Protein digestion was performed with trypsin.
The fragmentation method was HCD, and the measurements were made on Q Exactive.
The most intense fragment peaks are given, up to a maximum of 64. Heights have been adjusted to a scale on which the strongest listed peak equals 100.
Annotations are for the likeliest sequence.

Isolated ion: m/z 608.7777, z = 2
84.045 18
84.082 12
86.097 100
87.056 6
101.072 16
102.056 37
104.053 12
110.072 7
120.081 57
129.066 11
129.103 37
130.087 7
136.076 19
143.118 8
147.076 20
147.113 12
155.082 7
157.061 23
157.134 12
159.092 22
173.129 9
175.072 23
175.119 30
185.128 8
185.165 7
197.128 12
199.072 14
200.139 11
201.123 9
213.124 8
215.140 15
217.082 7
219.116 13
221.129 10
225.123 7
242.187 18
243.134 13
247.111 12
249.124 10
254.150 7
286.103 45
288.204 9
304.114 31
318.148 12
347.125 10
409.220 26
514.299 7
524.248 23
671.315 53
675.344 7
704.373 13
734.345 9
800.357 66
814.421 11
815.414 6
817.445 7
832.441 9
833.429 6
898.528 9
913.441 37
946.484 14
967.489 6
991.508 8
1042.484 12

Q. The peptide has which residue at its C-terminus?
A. Arginine, i.e. R.

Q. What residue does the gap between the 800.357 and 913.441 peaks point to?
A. Spacing 113.084 -> leucine or isoleucine (L/I), residue mass 113.084.

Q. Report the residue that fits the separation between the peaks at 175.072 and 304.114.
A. That is a gap of 129.042, so it matches glutamate (E) (residue mass 129.043).

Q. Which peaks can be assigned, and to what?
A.
ion	m/z
immonium E-H2O	84.05
immonium L/I	86.10
immonium E	102.06
immonium F	120.08
a2+	147.08
b2-H2O+	157.06
b2+	175.07
y1+	175.12
internal SE-H2O	199.07
internal EL-CO	215.14
internal SE	217.08
internal EL-H2O	225.12
internal EL	243.13
b3-H2O+	286.10
b3+	304.11
y3+	409.22
y4+	524.25
y5+	671.32
y6+	800.36
y7+	913.44
y8+	1042.48

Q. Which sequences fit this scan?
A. SSELEFDSFR (confidence 99%)